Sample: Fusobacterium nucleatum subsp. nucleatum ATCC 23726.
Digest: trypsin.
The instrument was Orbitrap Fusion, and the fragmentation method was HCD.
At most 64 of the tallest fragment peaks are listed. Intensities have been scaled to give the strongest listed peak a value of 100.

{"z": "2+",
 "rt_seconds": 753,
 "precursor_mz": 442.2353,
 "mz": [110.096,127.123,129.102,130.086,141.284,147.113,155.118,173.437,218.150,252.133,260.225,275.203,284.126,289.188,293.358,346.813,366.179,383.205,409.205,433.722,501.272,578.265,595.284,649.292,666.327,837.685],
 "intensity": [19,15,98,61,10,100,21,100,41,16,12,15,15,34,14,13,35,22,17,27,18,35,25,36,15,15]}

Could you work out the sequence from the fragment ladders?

The precursor at m/z 442.2353, charge 2+, has a neutral mass of 882.456 Da.

y series, C-terminal end first, starting from the mass of water plus a proton (19.018):
y1 147.113: +128.095 = K
y2 218.150: +71.037 = A
y3 289.188: +71.038 = A
y5 501.272: +212.084 = a gap (could be D + P, in either order)
End of the y ladder to MH+: 382.19 = a gap (residues unknown)

From a start of one proton (1.007), the b ions read from the N-terminal end:
b1 155.118: +154.111 = K with the terminal +26.02
b3 383.205: +228.087 = a gap (could be M + P, or N + N, in either order)
b5 595.284: +212.079 = a gap (could be D + P, in either order)
b6 666.327: +71.043 = A
Last b -> MH+ - H2O (whole peptide): 199.13 = a gap (could be A + K, in either order)

Reading, N- to C-terminus: [Delta:H(2)C(2)]-K{228.087}{212.079}AAK (unresolved stretches are given as masses).

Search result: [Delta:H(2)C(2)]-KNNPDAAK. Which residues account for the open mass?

The gap of 228.087 is NN, calculated 228.086.
The gap of 212.079 is PD, calculated 212.080.
Peptide mass: 882.456 Da (calculated).

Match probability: 90%
Fragment assignments: y1 (147.113); y2 (218.150); y3 (289.188); y5 (501.272); b1 (155.118); b3 (383.205); b5 (595.284); b6 (666.327); y1-18 (129.102); y1-17 (130.086); b2-17 (252.133); b3-17 (366.179); b5-17 (578.265); b6-17 (649.292); a1 (127.123); p-17^2+ (433.722); int(PDA) (284.126)